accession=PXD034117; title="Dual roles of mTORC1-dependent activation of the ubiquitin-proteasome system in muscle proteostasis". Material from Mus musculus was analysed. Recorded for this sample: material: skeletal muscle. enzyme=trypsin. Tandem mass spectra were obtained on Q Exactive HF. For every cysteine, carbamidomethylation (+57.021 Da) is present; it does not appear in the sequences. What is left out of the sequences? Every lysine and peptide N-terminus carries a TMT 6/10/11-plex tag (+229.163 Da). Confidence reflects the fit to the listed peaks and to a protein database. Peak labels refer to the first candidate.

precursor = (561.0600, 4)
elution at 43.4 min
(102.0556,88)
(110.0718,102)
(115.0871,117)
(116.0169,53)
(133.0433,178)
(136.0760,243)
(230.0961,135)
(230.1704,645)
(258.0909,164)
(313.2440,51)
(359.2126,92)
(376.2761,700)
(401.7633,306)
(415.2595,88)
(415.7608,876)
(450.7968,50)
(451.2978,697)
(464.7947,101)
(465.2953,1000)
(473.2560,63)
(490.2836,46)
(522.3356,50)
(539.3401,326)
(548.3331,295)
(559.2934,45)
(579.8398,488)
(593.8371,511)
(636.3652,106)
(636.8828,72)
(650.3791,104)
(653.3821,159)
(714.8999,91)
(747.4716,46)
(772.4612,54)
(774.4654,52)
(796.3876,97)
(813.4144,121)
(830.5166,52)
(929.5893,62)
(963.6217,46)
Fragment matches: E immonium (102.0556); C(cam) immonium (133.0433); Y immonium (136.0760); PC-CO internal (230.0961); whole tag (230.1704); PC internal (258.0909); b1+ (359.2126); y1+ (376.2761); b3++ (415.7608); b4++ (465.2953); b2+ (473.2560); y2+ (539.3401); b6++ (593.8371); b7++ (650.3791); y3+ (653.3821); b8++ (714.8999); y4-NH3+ (796.3876); y4+ (813.4144); b3+ (830.5166); b4+ (929.5893)
Shortlist:
1. ENKVPCLECNYK (fairly high)
Modifications: only the fixed ones; Elemental formula: C89[13C]12H164N21[15N]3O28S2; Theoretical neutral mass: 2240.1902 Da; Explained intensity: 67%; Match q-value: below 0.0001; Organism: Mus musculus; Precursor neutral mass: 2240.211 Da